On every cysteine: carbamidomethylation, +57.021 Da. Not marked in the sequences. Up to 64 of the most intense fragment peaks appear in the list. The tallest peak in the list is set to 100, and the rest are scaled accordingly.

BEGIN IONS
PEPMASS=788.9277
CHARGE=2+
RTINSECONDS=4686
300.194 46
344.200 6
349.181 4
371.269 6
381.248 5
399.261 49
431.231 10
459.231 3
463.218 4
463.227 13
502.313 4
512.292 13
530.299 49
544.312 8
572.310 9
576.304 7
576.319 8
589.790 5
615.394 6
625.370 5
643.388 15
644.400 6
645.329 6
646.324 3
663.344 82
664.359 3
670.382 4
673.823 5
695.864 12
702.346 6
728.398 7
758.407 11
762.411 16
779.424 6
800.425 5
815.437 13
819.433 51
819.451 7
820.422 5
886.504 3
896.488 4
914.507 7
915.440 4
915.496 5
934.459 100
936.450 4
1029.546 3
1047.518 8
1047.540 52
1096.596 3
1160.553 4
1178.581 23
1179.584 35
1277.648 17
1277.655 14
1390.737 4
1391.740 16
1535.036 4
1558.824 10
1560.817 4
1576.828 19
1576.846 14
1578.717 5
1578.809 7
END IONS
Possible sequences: {"SVLVMIDGVSLNSSR": "99%"}
Modifications: none | Elemental formula: C66H117N19O23S | Calculated monoisotopic mass: 1575.8290 Da | Precursor error: +7.5 ppm | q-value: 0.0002 | Observed mass: 1575.841 Da
Explained peaks:
y9+	934.459
y6+	663.344
y10+	1047.540
y8+	819.433
b4+	399.261
b5+	530.299
b3+	300.194
y11+	1178.581
y7+	762.411
b6+	643.388
p+	1576.846
y12+	1277.655
y4+	463.227
b8+	815.437
b5-H2O+	512.292
y13++	695.864
b7+	758.407
y5+	576.304
b9+	914.507
a4+	371.269
internal LVM	344.200
a6+	615.394
y6-H2O+	645.329
b4-H2O+	381.248
y11++	589.790
b6-H2O+	625.370
b9-H2O+	896.488
y11-H2O+	1160.553
y13+	1390.737
y3+	349.181
y6-NH3+	646.324
y10-H2O+	1029.546
a9+	886.504
b11-H2O+	1096.596
internal VMID	459.231

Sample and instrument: Proteins were subjected to digestion with trypsin. Instrument = timsTOF HT.